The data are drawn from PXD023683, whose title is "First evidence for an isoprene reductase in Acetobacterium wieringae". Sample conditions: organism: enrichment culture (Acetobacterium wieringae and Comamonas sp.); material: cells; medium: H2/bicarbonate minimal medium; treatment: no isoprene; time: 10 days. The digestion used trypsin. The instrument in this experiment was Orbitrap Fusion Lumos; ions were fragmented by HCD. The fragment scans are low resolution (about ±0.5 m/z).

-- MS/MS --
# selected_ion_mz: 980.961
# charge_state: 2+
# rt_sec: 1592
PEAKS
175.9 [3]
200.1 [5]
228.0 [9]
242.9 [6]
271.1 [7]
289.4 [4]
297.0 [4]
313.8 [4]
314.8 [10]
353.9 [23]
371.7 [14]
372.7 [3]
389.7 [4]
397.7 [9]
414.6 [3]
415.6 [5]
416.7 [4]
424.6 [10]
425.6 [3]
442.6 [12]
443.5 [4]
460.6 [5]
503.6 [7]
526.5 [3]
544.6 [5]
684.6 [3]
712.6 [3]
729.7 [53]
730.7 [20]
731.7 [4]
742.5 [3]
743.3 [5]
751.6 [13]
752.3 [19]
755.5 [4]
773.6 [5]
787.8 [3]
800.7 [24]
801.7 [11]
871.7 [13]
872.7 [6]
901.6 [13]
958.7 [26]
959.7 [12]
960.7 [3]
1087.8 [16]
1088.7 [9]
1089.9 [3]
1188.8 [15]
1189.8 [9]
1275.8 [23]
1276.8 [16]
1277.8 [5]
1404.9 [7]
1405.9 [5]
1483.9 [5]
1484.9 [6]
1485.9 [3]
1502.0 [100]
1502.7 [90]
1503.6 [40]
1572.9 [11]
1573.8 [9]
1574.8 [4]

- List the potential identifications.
  ESATAPESTESAAPESQLR [very high]

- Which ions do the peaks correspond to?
  - b5, 460.6
- y4, 503.6
- y10²⁺, 544.6
- y6-NH3, 712.6
- y6, 729.7
- y6+i, 730.7
- y14-H2O²⁺, 742.5
- y14²⁺, 751.6
- b8-H2O, 755.5
- b8, 773.6
- y7, 800.7
- y7+i, 801.7
- y8, 871.7
- y8+i, 872.7
- y9, 958.7
- y9+i, 959.7
- y10, 1087.8
- y10+i, 1088.7
- y11, 1188.8
- y11+i, 1189.8
- y12, 1275.8
- y12+i, 1276.8
- y13, 1404.9
- y13+i, 1405.9
- y14-H2O, 1483.9
- y14-NH3, 1484.9
- y14-NH3+i, 1485.9
- y14, 1502.0
- y15, 1572.9
- y15+i, 1573.8

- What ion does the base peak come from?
  mz=1502.0; ion=y14; description=the last 14 residues (PESTESAAPESQLR), charge 1+

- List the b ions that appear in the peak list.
  b5 and b8.

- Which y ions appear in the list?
  y4, y6, y7, y8, y9, y10, y11, y12, y13, y14 and y15.